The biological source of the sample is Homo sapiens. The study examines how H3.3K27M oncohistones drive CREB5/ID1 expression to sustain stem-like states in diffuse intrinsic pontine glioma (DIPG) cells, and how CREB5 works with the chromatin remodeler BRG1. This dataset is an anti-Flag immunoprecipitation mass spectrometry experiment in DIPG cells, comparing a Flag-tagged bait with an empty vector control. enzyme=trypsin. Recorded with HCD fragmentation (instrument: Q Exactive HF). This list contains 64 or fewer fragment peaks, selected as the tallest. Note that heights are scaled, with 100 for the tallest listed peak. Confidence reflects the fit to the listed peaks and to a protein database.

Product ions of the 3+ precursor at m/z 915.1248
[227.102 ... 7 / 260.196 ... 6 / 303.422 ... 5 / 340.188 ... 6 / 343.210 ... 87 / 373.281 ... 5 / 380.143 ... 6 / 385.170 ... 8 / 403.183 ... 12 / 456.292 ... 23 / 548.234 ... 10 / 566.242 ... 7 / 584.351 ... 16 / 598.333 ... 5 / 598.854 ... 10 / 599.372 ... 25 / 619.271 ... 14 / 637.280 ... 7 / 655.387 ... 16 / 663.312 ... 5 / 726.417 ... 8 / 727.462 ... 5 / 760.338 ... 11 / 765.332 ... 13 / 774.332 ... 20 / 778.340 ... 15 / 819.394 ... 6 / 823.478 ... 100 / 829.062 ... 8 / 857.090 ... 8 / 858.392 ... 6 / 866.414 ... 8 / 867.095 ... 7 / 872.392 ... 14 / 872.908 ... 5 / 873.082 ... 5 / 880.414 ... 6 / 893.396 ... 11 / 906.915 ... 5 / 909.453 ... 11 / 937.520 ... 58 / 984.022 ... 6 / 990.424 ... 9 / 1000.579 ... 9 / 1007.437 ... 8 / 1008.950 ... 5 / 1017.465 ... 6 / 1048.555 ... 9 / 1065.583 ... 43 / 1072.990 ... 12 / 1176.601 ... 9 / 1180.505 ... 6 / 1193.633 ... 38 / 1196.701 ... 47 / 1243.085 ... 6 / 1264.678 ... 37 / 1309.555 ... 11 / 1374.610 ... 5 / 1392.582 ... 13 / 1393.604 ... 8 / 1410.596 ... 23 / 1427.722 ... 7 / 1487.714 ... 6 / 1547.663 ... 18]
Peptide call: VYREDDTATEETHPVSWKPEIIK - confident
Modifications: none | Chemical formula: C122H187N31O41 | Monoisotopic mass: 2742.3501 Da | Precursor error: +0.9 ppm | Cleavages seen: 11 of 22 | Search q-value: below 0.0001 | Protein: Pleiotropic regulator 1 (PLRG1, O43660) | Residues: 488-510 | Observed mass: 2742.353 Da | Order not fixed by the main ion series: V1-D5, T7-E10, P14-V15, S16-W17, P19-E20, I22-K23
Peak identities: 260.196 is y(2), 340.188 is internal PEI, 373.281 is y(3), 403.183 is internal TATE, 598.333 is internal PVSWK, 598.854 is y(10)++, 599.372 is y(5), 663.312 is b(5), 727.462 is y(6), 760.338 is b(6)-H2O, 765.332 is b(13)-H2O++, 774.332 is b(13)++, 778.340 is b(6), 872.392 is b(15)++, 906.915 is b(16)-H2O++, 909.453 is p-NH3+++, 1000.579 is y(8), 1008.950 is b(17)++, 1072.990 is b(18)++, 1180.505 is b(10), 1196.701 is y(10), 1309.555 is b(11), 1392.582 is b(12)-H2O, 1410.596 is b(12), 1547.663 is b(13)